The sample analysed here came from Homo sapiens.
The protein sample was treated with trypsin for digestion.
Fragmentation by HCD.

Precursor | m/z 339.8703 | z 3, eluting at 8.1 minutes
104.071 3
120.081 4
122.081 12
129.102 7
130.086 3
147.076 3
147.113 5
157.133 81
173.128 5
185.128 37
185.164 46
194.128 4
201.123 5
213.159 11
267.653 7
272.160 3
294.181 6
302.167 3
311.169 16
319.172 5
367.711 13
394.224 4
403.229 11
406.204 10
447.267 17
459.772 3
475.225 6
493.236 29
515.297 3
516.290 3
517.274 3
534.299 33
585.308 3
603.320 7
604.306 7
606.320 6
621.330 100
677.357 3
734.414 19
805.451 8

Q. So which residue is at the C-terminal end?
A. Residue: lysine (K).

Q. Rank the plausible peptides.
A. VLALSSGSRK (prob. 90%)

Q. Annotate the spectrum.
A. 129.102 is y1-H2O, 130.086 is y1-NH3, 147.113 is y1, 157.133 is internal-LA-CO, 173.128 is internal-LS-CO, 185.128 is internal-LA, 185.164 is a2, 201.123 is internal-LS, 213.159 is b2, 267.653 is y5^2, 272.160 is internal-ALS, 302.167 is y6-H2O^2, 311.169 is y6^2, 367.711 is y7^2, 394.224 is y8-H2O^2, 403.229 is y8^2, 447.267 is y4, 459.772 is y9^2, 516.290 is y5-H2O, 517.274 is y5-NH3, 534.299 is y5, 603.320 is y6-H2O, 604.306 is y6-NH3, 621.330 is y6, 734.414 is y7, 805.451 is y8

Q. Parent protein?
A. ATP-binding cassette sub-family C member 6 (ABCC6, O95255), residues 393 to 402.

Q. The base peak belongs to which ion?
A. The signal at m/z 621.330 is annotated y6: the last 6 residues (SSGSRK), charge 1+.

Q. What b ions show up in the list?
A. b2.

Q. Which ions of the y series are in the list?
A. y1, y4, y5, y6, y7, y8 and y9.